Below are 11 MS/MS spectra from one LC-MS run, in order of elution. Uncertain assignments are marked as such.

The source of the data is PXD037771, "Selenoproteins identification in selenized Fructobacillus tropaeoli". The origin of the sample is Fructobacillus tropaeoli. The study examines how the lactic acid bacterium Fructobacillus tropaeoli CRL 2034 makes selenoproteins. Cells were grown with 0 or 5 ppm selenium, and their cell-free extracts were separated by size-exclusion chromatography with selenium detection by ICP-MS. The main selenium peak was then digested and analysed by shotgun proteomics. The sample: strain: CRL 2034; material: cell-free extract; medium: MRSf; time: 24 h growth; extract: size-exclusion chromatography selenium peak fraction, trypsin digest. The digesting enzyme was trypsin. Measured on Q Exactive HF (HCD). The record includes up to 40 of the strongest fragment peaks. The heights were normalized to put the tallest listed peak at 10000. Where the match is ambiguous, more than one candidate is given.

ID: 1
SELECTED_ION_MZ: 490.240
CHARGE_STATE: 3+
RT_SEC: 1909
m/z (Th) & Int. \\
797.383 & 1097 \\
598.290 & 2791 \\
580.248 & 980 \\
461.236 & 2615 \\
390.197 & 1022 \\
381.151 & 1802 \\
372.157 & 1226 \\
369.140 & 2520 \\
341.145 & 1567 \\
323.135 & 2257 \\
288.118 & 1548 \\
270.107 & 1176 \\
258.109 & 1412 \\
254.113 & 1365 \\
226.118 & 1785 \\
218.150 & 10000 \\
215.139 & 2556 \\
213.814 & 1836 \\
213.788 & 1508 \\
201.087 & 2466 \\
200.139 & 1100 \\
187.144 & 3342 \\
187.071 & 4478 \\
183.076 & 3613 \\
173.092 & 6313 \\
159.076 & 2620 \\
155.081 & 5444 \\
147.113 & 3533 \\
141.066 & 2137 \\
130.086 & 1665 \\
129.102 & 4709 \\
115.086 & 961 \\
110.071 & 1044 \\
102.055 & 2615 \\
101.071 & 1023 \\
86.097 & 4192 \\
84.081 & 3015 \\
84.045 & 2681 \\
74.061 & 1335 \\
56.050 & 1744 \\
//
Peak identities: [(147.11, "y1+"), (74.06, "y1++"), (218.15, "y2+"), (461.24, "y5+"), (598.29, "y6+"), (797.38, "y8+"), (201.09, "b2+"), (129.10, "y1-H2O+"), (130.09, "y1-NH3+"), (200.14, "y2-H2O+"), (390.20, "y8-H2O++"), (183.08, "b2-H2O+"), (254.11, "b3-H2O+"), (369.14, "b4-H2O+"), (102.06, "a1+"), (173.09, "a2+"), (159.08, "int(AD-CO)"), (187.07, "int(AD)"), (187.14, "int(TL-CO)"), (215.14, "int(TL)"), (258.11, "int(AAD)"), (270.11, "int(DAT-H2O)"), (288.12, "int(DAT)"), (381.15, "int(HGAD)"), (84.05, "immonium E-H2O"), (84.08, "immonium K-NH3"), (86.10, "immonium L/I"), (101.07, "immonium Q"), (110.07, "immonium H")]
Suggested sequence: EAADATLAQHGADAK, 0.90
Monoisotopic mass: 1467.6954 Da; Species: Fructobacillus tropaeoli; Observed mass: 1467.698 Da; Order not shown by the fragments: E1-A2, A3-L7, A8-Q9, G11-D13

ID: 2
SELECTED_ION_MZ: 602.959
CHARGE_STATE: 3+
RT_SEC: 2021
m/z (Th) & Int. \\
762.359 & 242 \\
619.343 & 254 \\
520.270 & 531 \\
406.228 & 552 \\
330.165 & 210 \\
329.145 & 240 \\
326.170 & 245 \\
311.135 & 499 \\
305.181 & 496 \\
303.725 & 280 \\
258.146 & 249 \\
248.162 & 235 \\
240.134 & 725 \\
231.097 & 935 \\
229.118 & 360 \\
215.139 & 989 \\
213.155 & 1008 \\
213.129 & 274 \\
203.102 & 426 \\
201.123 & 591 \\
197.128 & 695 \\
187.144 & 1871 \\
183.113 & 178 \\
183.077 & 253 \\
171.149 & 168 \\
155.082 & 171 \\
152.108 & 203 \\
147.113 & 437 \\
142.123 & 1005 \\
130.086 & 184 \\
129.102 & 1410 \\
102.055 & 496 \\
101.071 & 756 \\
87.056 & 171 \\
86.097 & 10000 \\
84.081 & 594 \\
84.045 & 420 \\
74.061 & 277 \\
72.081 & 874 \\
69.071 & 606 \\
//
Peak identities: [(147.11, "y1+"), (74.06, "y1++"), (248.16, "y2+"), (305.18, "y3+"), (406.23, "y4+"), (520.27, "y5+"), (619.34, "y6+"), (215.14, "b2+"), (129.10, "y1-H2O+"), (130.09, "y1-NH3+"), (197.13, "b2-H2O+"), (326.17, "b3-H2O+"), (187.14, "a2+"), (201.12, "int(EV-CO)"), (203.10, "int(TE-CO)"), (229.12, "int(EV)"), (231.10, "int(TE)"), (240.13, "int(EK-H2O)"), (258.15, "int(EK)"), (330.17, "int(TEV)"), (72.08, "immonium V"), (84.05, "immonium E-H2O"), (84.08, "immonium K-NH3"), (86.10, "immonium L/I"), (87.06, "immonium N"), (102.06, "immonium E")]
Suggested sequence: ITEVEKEDDEVNTGTK, 0.90
Monoisotopic mass: 1805.8531 Da; Observed mass: 1805.855 Da; Order not shown by the fragments: I1-T2, E3-E10

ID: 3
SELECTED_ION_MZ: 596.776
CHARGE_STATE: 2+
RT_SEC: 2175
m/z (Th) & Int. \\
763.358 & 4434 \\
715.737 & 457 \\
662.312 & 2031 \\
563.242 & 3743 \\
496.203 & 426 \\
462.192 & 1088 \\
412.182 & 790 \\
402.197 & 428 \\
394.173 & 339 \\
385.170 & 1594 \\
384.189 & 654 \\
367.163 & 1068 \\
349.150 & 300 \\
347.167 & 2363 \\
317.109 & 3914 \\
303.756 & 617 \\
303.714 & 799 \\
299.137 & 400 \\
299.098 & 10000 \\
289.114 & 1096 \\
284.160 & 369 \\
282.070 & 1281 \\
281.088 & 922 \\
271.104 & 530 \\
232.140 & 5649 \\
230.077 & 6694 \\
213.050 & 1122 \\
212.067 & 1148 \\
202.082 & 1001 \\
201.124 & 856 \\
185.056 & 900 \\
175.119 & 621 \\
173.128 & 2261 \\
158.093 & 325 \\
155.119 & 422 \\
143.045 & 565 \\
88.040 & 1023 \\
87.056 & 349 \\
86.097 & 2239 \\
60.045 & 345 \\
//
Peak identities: [(175.12, "y1+"), (232.14, "y2+"), (347.17, "y3+"), (462.19, "y4+"), (563.24, "y5+"), (662.31, "y6+"), (763.36, "y7+"), (230.08, "b2+"), (317.11, "b3+"), (158.09, "y1-NH3+"), (212.07, "b2-H2O+"), (213.05, "b2-NH3+"), (299.10, "b3-H2O+"), (412.18, "b4-H2O+"), (88.04, "a1+"), (202.08, "a2+"), (289.11, "a3+"), (173.13, "int(SI-CO)"), (201.12, "int(SI)"), (60.05, "immonium S"), (86.10, "immonium L/I"), (87.06, "immonium N")]
Suggested sequence: DNSITVTDDGR, 0.99
Monoisotopic mass: 1191.5368 Da; Species: Fructobacillus tropaeoli; Observed mass: 1191.537 Da; Order not shown by the fragments: D1-N2

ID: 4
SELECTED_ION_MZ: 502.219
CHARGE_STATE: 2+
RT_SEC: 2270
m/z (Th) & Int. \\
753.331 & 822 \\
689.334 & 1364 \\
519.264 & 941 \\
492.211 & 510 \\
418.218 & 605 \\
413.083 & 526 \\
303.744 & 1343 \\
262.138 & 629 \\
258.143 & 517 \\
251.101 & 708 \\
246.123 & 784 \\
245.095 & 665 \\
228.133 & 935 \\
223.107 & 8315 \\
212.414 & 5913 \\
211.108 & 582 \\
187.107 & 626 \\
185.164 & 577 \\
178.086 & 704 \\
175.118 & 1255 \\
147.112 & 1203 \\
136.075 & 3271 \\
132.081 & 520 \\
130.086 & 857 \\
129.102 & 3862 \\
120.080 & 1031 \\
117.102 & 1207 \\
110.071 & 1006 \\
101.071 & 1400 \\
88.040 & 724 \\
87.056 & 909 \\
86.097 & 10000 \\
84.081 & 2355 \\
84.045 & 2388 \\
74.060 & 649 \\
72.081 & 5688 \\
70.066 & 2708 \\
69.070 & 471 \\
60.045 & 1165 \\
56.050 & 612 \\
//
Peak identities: [(175.12, "y1+"), (418.22, "y3+"), (519.26, "y4+"), (753.33, "y6+"), (251.10, "b2+"), (689.33, "y6-CH4SO+"), (60.05, "a1+"), (223.11, "a2+"), (74.06, "immonium T"), (136.08, "immonium Y")]
Suggested sequence: SYSM[Oxidation]TGWR, 0.99
Monoisotopic mass: 1002.4229 Da; Observed mass: 1002.423 Da; Order not shown by the fragments: S1-Y2, S3-M4, G6-W7

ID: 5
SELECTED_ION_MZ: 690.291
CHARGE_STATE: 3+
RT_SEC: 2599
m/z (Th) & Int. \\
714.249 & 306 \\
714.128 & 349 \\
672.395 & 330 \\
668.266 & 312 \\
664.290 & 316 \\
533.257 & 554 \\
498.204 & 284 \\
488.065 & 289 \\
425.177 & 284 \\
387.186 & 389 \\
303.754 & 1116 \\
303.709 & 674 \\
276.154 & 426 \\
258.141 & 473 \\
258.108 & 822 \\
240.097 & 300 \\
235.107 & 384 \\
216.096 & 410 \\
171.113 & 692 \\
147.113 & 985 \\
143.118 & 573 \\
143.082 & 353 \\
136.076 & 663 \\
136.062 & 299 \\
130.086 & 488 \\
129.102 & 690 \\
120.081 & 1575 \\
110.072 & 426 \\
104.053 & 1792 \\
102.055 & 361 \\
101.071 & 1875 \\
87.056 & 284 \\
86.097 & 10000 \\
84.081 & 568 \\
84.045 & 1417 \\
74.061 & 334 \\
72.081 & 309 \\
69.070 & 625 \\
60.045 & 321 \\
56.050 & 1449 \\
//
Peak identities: [(147.11, "y1+"), (74.06, "y1++"), (276.15, "y2+"), (533.26, "y4+"), (664.29, "y5+"), (171.11, "b2+"), (129.10, "y1-H2O+"), (130.09, "y1-NH3+"), (258.14, "y2-H2O+"), (387.19, "y3-NH3+"), (143.12, "a2+"), (216.10, "int(SQ)"), (240.10, "int(EQ-H2O)"), (258.11, "int(EQ)"), (425.18, "int(GETH)"), (60.05, "immonium S"), (84.05, "immonium E-H2O"), (84.08, "immonium K-NH3"), (86.10, "immonium L/I"), (101.07, "immonium Q"), (102.06, "immonium E"), (104.05, "immonium M"), (110.07, "immonium H"), (120.08, "immonium F")]
Suggested sequence: IGETHDGASQM[Oxidation]DFMEQEK, 0.80; IGETHDGASQMDFM[Oxidation]EQEK, 0.05
Species: Fructobacillus tropaeoli; Observed mass: 2067.851 Da

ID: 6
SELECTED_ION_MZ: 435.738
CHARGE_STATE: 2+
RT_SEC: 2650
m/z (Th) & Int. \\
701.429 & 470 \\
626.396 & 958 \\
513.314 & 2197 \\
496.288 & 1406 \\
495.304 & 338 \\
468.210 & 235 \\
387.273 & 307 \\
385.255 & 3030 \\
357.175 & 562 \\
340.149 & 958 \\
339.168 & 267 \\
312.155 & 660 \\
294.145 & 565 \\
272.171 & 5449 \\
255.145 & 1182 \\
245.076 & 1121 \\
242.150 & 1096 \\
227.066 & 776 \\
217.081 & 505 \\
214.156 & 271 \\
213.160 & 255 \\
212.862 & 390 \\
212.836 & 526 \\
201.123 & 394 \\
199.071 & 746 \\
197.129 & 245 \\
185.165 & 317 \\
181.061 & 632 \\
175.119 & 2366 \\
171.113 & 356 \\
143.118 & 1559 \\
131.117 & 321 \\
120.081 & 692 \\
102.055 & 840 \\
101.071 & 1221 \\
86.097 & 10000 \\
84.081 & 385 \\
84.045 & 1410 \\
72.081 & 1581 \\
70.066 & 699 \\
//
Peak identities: [(175.12, "y1+"), (272.17, "y2+"), (385.26, "y3+"), (513.31, "y4+"), (626.40, "y5+"), (245.08, "b2+"), (255.15, "y2-NH3+"), (495.30, "y4-H2O+"), (496.29, "y4-NH3+"), (227.07, "b2-H2O+"), (340.15, "b3-H2O+"), (468.21, "b4-H2O+"), (102.06, "a1+"), (217.08, "a2+"), (214.16, "int(LQ-CO)"), (242.15, "int(LQ)"), (357.18, "int(DLQ)"), (70.07, "immonium P"), (84.05, "immonium E-H2O"), (86.10, "immonium L/I"), (101.07, "immonium Q")]
Suggested sequence: EDLQIPR, 0.99
Monoisotopic mass: 869.4607 Da; Species: Fructobacillus tropaeoli; Observed mass: 869.461 Da; Order not shown by the fragments: E1-D2

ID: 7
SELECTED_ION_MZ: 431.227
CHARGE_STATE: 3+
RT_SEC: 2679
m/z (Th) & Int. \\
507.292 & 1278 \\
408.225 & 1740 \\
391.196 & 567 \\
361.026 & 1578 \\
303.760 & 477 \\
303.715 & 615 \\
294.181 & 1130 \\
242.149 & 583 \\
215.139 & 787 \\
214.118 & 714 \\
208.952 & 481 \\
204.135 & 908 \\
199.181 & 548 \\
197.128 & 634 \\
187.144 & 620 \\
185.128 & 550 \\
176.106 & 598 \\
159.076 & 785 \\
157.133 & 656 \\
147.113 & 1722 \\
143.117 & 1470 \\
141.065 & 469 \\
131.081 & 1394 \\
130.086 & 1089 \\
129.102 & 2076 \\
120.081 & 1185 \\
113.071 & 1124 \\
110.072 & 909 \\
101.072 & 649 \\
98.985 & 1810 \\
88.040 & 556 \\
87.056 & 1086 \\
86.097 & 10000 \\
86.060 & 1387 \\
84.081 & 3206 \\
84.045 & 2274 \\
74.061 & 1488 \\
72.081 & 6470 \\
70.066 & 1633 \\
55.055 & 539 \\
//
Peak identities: [(147.11, "y1+"), (74.06, "y1++"), (294.18, "y2+"), (408.23, "y3+"), (507.29, "y4+"), (215.14, "b2+"), (129.10, "y1-H2O+"), (130.09, "y1-NH3+"), (391.20, "y3-NH3+"), (197.13, "b2-H2O+"), (187.14, "a2+"), (214.12, "int(NV)"), (72.08, "immonium V"), (84.05, "immonium Q-NH3"), (84.08, "immonium K-NH3"), (86.10, "immonium L/I"), (87.06, "immonium N"), (88.04, "immonium D"), (101.07, "immonium Q"), (120.08, "immonium F")]
Suggested sequence: LTDGQGNVVNFK, 0.90
Monoisotopic mass: 1290.6568 Da; Species: Fructobacillus tropaeoli; Observed mass: 1290.659 Da; Order not shown by the fragments: L1-T2, D3-V8

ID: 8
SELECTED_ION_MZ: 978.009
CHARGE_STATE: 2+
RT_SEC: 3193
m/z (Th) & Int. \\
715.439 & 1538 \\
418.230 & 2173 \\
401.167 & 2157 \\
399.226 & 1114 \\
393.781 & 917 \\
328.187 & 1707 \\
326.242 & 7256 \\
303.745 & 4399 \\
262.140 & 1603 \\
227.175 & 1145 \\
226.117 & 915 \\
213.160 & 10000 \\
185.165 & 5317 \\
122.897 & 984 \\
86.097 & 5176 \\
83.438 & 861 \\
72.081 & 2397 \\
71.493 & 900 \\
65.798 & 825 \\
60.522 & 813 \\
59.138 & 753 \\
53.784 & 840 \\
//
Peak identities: [(262.14, "y2+"), (418.23, "y4+"), (213.16, "b2+"), (326.24, "b3+"), (185.17, "a2+"), (226.12, "int(PQ)"), (227.18, "int(LL)"), (328.19, "int(LVD)"), (399.23, "int(LVDA)"), (401.17, "int(VDAD)"), (72.08, "immonium V"), (86.10, "immonium L/I")]
Suggested sequence: VLLVDADPQGNATSGVGVDK, 0.60; something unlisted, 0.40
Observed mass: 1954.003 Da

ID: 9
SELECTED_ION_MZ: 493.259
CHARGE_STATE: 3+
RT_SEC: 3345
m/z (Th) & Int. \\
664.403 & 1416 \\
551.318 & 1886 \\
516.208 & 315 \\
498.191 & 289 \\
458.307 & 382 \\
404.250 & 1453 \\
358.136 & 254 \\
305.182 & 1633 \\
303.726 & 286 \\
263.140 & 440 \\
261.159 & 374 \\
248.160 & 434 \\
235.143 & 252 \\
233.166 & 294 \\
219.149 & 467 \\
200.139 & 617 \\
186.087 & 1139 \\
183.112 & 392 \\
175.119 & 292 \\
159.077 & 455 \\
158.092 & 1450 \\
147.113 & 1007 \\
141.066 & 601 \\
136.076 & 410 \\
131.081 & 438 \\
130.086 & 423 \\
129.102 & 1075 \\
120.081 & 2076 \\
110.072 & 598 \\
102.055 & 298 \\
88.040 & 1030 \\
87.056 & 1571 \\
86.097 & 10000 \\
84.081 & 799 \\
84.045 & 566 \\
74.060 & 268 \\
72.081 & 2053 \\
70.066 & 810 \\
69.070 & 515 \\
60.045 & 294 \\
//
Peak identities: [(147.11, "y1+"), (74.06, "y1++"), (248.16, "y2+"), (305.18, "y3+"), (404.25, "y4+"), (551.32, "y5+"), (664.40, "y6+"), (186.09, "b2+"), (516.21, "b6+"), (129.10, "y1-H2O+"), (130.09, "y1-NH3+"), (498.19, "b6-H2O+"), (87.06, "a1+"), (158.09, "a2+"), (131.08, "int(AS-CO)"), (141.07, "int(AS-H2O)"), (159.08, "int(AS)"), (233.17, "int(LF-CO)"), (261.16, "int(LF)"), (358.14, "int(DGAN)"), (60.05, "immonium S"), (72.08, "immonium V"), (84.08, "immonium K-NH3"), (86.10, "immonium L/I"), (88.04, "immonium D"), (120.08, "immonium F")]
Suggested sequence: NASADGANILFVGTK, 0.99
Monoisotopic mass: 1476.7573 Da; Species: Fructobacillus tropaeoli; Observed mass: 1476.755 Da; Order not shown by the fragments: N1-A2, S3-G6, A7-I9

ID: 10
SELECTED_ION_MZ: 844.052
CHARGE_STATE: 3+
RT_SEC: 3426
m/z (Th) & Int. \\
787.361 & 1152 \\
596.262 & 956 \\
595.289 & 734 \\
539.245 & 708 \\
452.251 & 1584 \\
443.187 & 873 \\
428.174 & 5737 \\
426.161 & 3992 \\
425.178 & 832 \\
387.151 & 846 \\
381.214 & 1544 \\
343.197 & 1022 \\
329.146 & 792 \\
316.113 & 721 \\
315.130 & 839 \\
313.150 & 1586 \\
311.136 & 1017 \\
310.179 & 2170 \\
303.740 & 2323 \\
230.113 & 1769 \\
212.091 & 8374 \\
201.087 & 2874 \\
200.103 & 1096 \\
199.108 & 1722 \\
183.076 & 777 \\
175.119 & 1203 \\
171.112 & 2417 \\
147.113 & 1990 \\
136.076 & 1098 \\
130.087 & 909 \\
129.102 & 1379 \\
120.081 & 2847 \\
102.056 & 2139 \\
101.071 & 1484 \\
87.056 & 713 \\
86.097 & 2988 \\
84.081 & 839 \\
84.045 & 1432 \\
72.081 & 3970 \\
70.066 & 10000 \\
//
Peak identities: [(147.11, "y1+"), (310.18, "y2+"), (381.21, "y3+"), (452.25, "y4+"), (787.36, "y7+"), (200.10, "b2+"), (443.19, "b4+"), (129.10, "y1-H2O+"), (130.09, "y1-NH3+"), (183.08, "b2-NH3+"), (311.14, "b3-NH3+"), (425.18, "b4-H2O+"), (426.16, "b4-NH3+"), (539.25, "b5-NH3+"), (595.29, "b6-H2O+"), (596.26, "b6-NH3+"), (101.07, "a1+"), (171.11, "int(LG)"), (199.11, "int(PT)"), (201.09, "int(AE)"), (313.15, "int(PTN)"), (315.13, "int(AQD)"), (316.11, "int(EAD)"), (329.15, "int(NDV)"), (387.15, "int(AEAD)"), (70.07, "immonium P"), (72.08, "immonium V"), (84.05, "immonium E-H2O"), (84.08, "immonium K-NH3"), (86.10, "immonium L/I"), (87.06, "immonium N"), (102.06, "immonium E"), (120.08, "immonium F"), (136.08, "immonium Y")]
Suggested sequence: QAQDLGFAEADPTNDVAGYDAAYK, 0.90
Monoisotopic mass: 2529.1296 Da; Observed mass: 2529.134 Da; Order not shown by the fragments: Q1-A2, Q3-D4, L5-A17, G18-D20

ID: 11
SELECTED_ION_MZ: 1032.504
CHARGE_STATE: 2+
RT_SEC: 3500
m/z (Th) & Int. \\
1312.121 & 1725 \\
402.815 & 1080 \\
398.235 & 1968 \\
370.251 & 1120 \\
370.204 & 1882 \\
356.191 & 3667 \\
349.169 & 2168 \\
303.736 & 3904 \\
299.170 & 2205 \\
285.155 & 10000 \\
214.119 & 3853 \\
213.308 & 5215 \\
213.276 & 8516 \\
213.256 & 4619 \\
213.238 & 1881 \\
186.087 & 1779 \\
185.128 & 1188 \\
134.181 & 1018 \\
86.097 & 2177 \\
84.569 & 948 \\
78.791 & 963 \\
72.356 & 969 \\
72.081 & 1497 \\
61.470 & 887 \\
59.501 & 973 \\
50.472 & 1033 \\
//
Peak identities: [(349.17, "y3+"), (214.12, "b2+"), (285.16, "b3+"), (398.24, "b4+"), (299.17, "int(NAI)"), (72.08, "immonium V"), (86.10, "immonium L/I")]
Suggested sequence: VNAIAPGM[Oxidation]IVSDMTDALSDK, 0.35; VNAIAPGMIVSDM[Oxidation]TDALSDK, 0.25; something unlisted, 0.40
Observed mass: 2062.993 Da